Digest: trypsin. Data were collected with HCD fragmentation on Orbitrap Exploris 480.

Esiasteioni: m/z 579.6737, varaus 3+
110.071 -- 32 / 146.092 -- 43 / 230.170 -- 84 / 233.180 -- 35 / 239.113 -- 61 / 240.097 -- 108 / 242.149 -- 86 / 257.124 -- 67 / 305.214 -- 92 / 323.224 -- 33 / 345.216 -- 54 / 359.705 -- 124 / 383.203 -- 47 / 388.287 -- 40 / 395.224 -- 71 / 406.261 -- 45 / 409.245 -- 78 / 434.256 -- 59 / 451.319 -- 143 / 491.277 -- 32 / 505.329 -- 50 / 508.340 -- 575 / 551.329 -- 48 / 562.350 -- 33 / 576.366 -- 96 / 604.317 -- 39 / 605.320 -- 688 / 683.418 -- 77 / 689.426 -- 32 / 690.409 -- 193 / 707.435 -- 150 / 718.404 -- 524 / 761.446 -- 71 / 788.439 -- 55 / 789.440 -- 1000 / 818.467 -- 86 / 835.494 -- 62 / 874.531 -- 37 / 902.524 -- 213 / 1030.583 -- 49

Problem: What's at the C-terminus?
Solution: The residue is lysine (K).

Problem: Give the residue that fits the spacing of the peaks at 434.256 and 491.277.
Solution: gap=57.021; residue=glycine (G); residue mass=57.021

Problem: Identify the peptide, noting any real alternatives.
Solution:
- [+304.2071]-EGNLAIQQAGK[+304.2071] (high, 99%)

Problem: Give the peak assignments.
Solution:
451.32,y1+
508.34,y2+
707.44,y4+
835.49,y5+
434.26,b1+
491.28,b2+
605.32,b3+
718.40,b4+
789.44,b5+
902.52,b6+
1030.58,b7+
562.35,y3-NH3+
689.43,y4-H2O+
690.41,y4-NH3+
818.47,y5-NH3+
406.26,a1+
761.45,a5+
874.53,a6+
242.15,int IQ
257.12,int QQ
305.21,intact tag

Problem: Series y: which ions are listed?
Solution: y1, y2, y4 and y5.

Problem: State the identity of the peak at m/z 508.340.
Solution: m/z 508.340 is assigned as y2+, that is, the last 2 residues (GK), charge 1+.